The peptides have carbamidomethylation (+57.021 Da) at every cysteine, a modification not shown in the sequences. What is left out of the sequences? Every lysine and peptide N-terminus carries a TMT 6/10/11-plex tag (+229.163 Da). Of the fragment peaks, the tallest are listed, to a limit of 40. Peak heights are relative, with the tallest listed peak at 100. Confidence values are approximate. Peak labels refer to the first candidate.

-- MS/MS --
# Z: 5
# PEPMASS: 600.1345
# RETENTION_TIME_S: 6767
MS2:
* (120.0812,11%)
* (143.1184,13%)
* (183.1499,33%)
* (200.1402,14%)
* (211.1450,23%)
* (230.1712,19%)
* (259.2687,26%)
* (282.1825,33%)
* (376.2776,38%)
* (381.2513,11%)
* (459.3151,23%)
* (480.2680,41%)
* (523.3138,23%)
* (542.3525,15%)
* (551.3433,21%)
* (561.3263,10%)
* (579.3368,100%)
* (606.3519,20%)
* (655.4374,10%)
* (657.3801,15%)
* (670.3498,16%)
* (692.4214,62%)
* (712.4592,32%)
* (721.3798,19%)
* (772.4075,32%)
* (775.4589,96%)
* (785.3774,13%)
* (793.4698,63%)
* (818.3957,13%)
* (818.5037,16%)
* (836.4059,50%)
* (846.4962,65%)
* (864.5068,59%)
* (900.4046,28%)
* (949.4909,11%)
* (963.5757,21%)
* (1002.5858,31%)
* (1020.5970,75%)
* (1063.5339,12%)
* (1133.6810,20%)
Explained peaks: {"183.1499": "int. LP-CO", "211.1450": "int. LP", "230.1712": "tag ion", "282.1825": "int. PIA", "376.2776": "y1", "381.2513": "int. GLLP", "459.3151": "y2-CH4SO", "480.2680": "b2", "523.3138": "y2", "551.3433": "a3", "561.3263": "b3-H2O", "579.3368": "b3", "606.3519": "y3-CH4SO", "670.3498": "y3", "692.4214": "b4", "721.3798": "y4-CH4SO", "775.4589": "b5-H2O", "785.3774": "y4", "793.4698": "b5", "836.4059": "y5-CH4SO", "846.4962": "b6-H2O", "864.5068": "b6", "900.4046": "y5", "949.4909": "y6-CH4SO", "963.5757": "b7", "1002.5858": "b8-H2O", "1020.5970": "b8", "1063.5339": "y7-CH4SO", "1133.6810": "b9"}
Likeliest peptide: YSVLTAVGLLPIAVSGVNIDDM[Oxidation]M[Oxidation]K
Confidence: high
Alternative assignments: none found
Chemical formula: C128[13C]8H228N28[15N]2O40S2 | Calculated monoisotopic mass: 2995.6380 Da | Precursor error: -0.6 ppm | Intensity explained: 84% | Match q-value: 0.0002 | From protein: Glucose-6-phosphate isomerase (pgi, P80860) | Protein's organism: Bacillus subtilis | Measured neutral mass: 2995.636 Da

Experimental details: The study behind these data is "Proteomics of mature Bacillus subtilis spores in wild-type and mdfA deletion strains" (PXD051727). Sample: Bacillus subtilis PY79. The sample: strain: PY79; material: mature spores; extract: high pH reversed-phase peptide fraction; fraction: 7. The proteins had been digested by trypsin. The instrument in this experiment was Orbitrap Fusion.